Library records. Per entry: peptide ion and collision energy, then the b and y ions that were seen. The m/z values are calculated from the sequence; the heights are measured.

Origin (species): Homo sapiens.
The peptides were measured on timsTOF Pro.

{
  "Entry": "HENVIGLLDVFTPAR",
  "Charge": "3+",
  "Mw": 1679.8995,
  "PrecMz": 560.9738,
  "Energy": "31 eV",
  "peakList": [[325.6665, 539, "b6(2+)"], [343.2088, 880, "y3"], [444.2565, 642, "y4"], [480.2201, 450, "b4"], [591.3250, 497, "y5"], [593.3042, 388, "b5"], [650.3256, 492, "b6"], [690.3933, 300, "y6"], [763.4097, 999, "b7"], [805.4203, 419, "y7"], [918.5043, 207, "y8"], [991.5208, 730, "b9"], [1088.6099, 300, "y10"], [1090.5891, 171, "b10"]]
}

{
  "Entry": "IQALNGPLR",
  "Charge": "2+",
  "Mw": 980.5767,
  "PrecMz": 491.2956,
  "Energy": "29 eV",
  "peakList": [[313.1870, 587, "b3"], [385.2558, 999, "y3"], [442.2773, 671, "y4"], [556.3202, 482, "y5"], [669.4042, 999, "y6"], [740.4413, 908, "y7"], [868.4999, 468, "y8"]]
}

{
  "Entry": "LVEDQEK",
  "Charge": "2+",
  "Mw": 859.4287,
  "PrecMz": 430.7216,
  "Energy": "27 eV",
  "peakList": [[276.1554, 979, "y2"], [404.2140, 979, "y3"], [519.2409, 999, "y4"], [648.2835, 555, "y5"], [747.3519, 807, "y6"]]
}

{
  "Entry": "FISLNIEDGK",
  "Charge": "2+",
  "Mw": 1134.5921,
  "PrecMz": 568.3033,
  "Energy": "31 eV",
  "peakList": [[319.1612, 936, "y3"], [348.1918, 999, "b3"], [448.2038, 373, "y4"], [561.2878, 214, "y5"], [675.3308, 611, "y6"], [788.4149, 951, "y7"], [875.4469, 634, "y8"], [988.5309, 293, "y9"]]
}

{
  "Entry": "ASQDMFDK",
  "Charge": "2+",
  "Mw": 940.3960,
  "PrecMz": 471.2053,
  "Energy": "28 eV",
  "peakList": [[262.1397, 123, "y2"], [402.1619, 295, "b4"], [409.2082, 453, "y3"], [533.2025, 79, "b5"], [540.2487, 664, "y4"], [655.2756, 999, "y5"], [680.2708, 124, "b6"], [783.3342, 528, "y6"], [795.2978, 145, "b7"], [870.3662, 400, "y7"]]
}

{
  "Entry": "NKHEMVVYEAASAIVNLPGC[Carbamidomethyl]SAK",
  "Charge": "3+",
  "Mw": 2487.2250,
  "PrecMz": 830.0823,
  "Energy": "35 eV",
  "peakList": [[501.2473, 423, "b8(2+)"], [522.2341, 415, "y5"], [601.2872, 813, "b10(2+)"], [619.2868, 647, "y6"], [636.8057, 299, "b11(2+)"], [680.3217, 605, "b12(2+)"], [715.8403, 481, "b13(2+)"], [732.3709, 332, "y7"], [739.3556, 83, "b6"], [772.3823, 498, "b14(2+)"], [821.9165, 630, "b15(2+)"], [838.4240, 228, "b7"], [846.4138, 999, "y8"], [878.9380, 402, "b16(2+)"], [935.4800, 460, "b17(2+)"], [945.4822, 493, "y9"], [1001.4873, 207, "b8"], [1058.5663, 303, "y10"], [1129.6034, 195, "y11"], [1130.5299, 75, "b9"], [1201.5670, 274, "b10"], [1216.6354, 253, "y12"], [1272.6041, 352, "b11"], [1287.6726, 37, "y13"], [1359.6361, 207, "b12"], [1430.6732, 282, "b13"]]
}

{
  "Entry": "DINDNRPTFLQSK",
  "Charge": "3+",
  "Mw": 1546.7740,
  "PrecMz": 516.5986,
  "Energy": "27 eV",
  "peakList": [[343.1612, 190, "b3"], [362.2034, 100, "y3"], [362.2054, 153, "y6(2+)"], [475.2875, 277, "y4"], [488.7823, 199, "y8(2+)"], [545.8038, 233, "y9(2+)"], [603.3173, 339, "y10(2+)"], [622.3559, 357, "y5"], [657.8255, 164, "b11(2+)"], [660.3387, 999, "y11(2+)"], [723.4036, 89, "y6"], [820.4564, 179, "y7"], [976.5574, 129, "y8"], [1090.6003, 135, "y9"], [1186.5851, 188, "b10"]]
}